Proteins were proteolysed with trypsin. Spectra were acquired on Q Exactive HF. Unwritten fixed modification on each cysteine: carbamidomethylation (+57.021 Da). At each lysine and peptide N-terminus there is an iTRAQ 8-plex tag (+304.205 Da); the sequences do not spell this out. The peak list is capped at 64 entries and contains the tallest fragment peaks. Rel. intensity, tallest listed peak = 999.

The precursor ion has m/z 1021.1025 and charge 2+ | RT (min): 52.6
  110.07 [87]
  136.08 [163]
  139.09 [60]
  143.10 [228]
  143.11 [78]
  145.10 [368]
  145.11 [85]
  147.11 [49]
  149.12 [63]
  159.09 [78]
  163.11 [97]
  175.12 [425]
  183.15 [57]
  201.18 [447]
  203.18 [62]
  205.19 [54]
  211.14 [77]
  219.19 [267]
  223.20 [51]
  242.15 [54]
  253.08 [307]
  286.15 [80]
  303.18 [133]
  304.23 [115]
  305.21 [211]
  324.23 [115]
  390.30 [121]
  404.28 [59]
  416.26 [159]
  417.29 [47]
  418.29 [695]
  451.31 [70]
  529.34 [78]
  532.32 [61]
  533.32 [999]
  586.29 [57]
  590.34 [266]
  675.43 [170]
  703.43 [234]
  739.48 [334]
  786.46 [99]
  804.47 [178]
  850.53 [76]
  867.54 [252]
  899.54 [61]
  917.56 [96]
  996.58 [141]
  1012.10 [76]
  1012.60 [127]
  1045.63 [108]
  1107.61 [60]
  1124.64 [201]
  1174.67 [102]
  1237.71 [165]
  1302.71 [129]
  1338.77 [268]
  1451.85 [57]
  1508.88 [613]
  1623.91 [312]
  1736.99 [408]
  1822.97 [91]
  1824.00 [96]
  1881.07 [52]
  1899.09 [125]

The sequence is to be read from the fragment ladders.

The neutral mass of the precursor (m/z 1021.1025, 2+) is 2040.190 Da.

y series | from C-terminus | start H2O + H+ (19.018):
y1 175.12: +156.10 = R
y2 303.18: +128.06 = Q
y3 416.26: +113.08 = L/I
y4 529.34: +113.08 = L/I
y6 739.48: +210.14 = a gap that fits L/I + P (order open)
y7 867.54: +128.06 = Q
y8 996.58: +129.04 = E
y9 1124.64: +128.06 = Q
y10 1237.71: +113.07 = L/I
y11 1338.77: +101.06 = T
y12 1451.85: +113.08 = L/I
y13 1508.88: +57.03 = G
y14 1623.91: +115.03 = D
Subtract the last y ion from the whole peptide (MH+): 417.29 = L/I with the terminal +304.21

b ladder, read from the N-terminal end, beginning with a proton (1.007):
b1 418.29: +417.28 = L/I with the terminal +304.21
b2 533.32: +115.03 = D
b3 590.34: +57.02 = G
b4 703.43: +113.09 = L/I
b5 804.47: +101.04 = T
b6 917.56: +113.09 = L/I
b7 1045.63: +128.07 = Q
b8 1174.67: +129.04 = E
b9 1302.71: +128.04 = Q

Combined: LDGLTLQEQ[210.14]LLQR. These steps give only the mass of each gap. Mass does not tell L from I, so L stands for either.

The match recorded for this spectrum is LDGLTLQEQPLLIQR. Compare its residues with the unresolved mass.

210.14: PL, 210.137 by calculation
Total: 2040.189 Da calculated, 2040.190 Da from the precursor.

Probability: 99%
Ion assignments:
mz,ion
175.12,y(1)
183.15,PL-CO internal
211.14,PL internal
242.15,LQ internal
286.15,y(2)-NH3
303.18,y(2)
305.21,whole tag
324.23,PLL internal
390.30,a(1)
416.26,y(3)
418.29,b(1)
529.34,y(4)
533.32,b(2)
590.34,b(3)
675.43,a(4)
703.43,b(4)
739.48,y(6)
786.46,b(5)-H2O
804.47,b(5)
867.54,y(7)
899.54,b(6)-H2O
917.56,b(6)
996.58,y(8)
1012.10,p-H2O^2
1012.60,p-NH3^2
1045.63,b(7)
1107.61,y(9)-NH3
1124.64,y(9)
1174.67,b(8)
1237.71,y(10)
1302.71,b(9)
1338.77,y(11)
1451.85,y(12)
1508.88,y(13)
1623.91,y(14)